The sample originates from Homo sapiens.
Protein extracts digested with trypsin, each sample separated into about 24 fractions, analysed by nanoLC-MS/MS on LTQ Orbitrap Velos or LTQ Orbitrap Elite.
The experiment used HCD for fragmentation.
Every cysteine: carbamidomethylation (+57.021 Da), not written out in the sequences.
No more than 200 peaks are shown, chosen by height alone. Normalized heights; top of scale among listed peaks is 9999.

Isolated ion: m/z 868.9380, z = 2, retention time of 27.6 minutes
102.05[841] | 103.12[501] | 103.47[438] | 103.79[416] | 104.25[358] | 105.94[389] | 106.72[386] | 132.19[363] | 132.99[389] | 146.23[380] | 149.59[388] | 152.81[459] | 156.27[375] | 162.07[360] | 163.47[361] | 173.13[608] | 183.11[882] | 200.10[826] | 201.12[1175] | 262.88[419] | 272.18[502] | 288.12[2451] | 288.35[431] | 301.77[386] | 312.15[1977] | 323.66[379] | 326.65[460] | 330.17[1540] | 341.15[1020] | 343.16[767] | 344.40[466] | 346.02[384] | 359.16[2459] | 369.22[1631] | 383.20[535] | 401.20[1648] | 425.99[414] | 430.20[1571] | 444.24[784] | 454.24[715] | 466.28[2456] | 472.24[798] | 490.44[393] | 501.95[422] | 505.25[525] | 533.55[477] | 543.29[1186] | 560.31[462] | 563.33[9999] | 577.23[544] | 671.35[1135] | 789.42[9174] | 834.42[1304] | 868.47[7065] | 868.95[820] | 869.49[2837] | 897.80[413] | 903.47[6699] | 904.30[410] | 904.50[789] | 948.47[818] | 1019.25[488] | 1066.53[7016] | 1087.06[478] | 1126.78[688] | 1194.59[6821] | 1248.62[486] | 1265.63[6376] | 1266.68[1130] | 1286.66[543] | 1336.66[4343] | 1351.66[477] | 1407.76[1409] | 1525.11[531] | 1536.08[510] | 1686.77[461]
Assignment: ISEAAAQYNPEPPPPR
Match confidence: 0.99
Modified residues: none
Molecular formula: C77H117N21O25
Theoretical neutral mass: 1735.8529 Da
Intensity explained: 66%
Bonds covered: 12 of 15
From protein: Calpain small subunit 1 (CAPNS1, P04632)
Residues: 69-84
Measured neutral mass: 1735.861 Da
Stretches of unproven order: I1-S2, P10-E11, P15-R16
Peak labels: imm E 102.05 | a2+ 173.13 | b2-H2O+ 183.11 | AQ internal 200.10 | b2+ 201.12 | y2+ 272.18 | SEA internal 288.12 | b3-H2O+ 312.15 | b3+ 330.17 | NPE internal 341.15 | EAAA internal 343.16 | SEAA internal 359.16 | y3+ 369.22 | b4-H2O+ 383.20 | b4+ 401.20 | a5+ 444.24 | y4+ 466.28 | b5+ 472.24 | y5+ 563.33 | y7+ 789.42 | y8+ 903.47 | y9+ 1066.53 | y10+ 1194.59 | y11+ 1265.63 | y12+ 1336.66